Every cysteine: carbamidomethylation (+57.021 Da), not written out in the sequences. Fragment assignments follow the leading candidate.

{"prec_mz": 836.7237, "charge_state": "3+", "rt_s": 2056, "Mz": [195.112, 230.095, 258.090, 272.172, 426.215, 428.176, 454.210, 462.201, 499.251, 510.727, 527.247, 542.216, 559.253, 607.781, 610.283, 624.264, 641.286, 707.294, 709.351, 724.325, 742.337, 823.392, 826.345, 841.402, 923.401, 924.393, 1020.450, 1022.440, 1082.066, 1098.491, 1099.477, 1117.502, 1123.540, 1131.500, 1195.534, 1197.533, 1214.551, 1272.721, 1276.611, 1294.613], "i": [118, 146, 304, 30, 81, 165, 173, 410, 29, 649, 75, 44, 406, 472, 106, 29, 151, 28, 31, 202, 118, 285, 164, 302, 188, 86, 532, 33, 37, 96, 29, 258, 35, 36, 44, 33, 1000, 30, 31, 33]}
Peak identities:
272.172: y2
826.345: y6
923.401: y7
462.201: y7++
1020.450: y8
510.727: y8++
1117.502: y9
559.253: y9++
1214.551: y10
607.781: y10++
542.216: b5
641.286: b6
742.337: b7
841.402: b8
1098.491: b10
1195.534: b11
1294.613: b12
1197.533: y10-NH3
624.264: b6-NH3
724.325: b7-H2O
823.392: b8-H2O
1276.611: b12-H2O
195.112: internal-PP
230.095: internal-PC-CO
258.090: internal-PC
428.176: internal-PSQD
454.210: internal-VPCP
527.247: internal-PSQDV
Candidate peptides:
* NPSQDVTVPCPVPPPPPCCHPR: 0.98
PTMs: only the fixed ones
Intensity explained: 92%
Bond coverage: 12 of 21
Residues whose order the peaks leave open: N1-D5, P9-C10, P17-H20, P21-R22

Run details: The biological source of the sample is Homo sapiens. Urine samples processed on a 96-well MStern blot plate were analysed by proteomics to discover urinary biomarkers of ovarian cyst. How were the ions fragmented? By HCD.